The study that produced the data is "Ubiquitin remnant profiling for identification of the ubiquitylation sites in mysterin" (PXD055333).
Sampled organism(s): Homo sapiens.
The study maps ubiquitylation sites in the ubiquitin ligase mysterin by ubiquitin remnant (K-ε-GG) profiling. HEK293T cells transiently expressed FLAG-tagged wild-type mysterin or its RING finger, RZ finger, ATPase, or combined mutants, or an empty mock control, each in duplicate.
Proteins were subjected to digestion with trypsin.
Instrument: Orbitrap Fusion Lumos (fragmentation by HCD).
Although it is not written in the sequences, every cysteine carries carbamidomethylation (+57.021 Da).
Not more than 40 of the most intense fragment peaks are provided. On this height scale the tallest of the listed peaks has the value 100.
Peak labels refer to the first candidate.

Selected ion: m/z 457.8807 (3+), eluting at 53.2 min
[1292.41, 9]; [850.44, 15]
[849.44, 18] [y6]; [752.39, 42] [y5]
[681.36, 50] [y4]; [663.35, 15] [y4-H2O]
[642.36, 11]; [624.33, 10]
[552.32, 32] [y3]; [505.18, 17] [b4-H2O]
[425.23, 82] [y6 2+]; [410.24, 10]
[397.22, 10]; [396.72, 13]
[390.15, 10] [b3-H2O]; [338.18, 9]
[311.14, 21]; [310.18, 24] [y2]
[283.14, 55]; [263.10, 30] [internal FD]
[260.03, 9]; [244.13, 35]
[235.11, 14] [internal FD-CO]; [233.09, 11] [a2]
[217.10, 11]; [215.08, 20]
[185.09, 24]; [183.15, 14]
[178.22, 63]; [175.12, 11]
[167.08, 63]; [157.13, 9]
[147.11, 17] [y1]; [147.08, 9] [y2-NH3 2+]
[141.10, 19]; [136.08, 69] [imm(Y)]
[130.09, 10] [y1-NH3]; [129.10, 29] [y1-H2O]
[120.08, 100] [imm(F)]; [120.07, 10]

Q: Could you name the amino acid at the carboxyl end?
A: The residue is lysine (K).

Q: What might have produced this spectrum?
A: EMFDPAEK[+114.0429]YK
How sure: 99%

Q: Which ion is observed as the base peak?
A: It is imm(F) at m/z 120.08: the immonium ion of phenylalanine.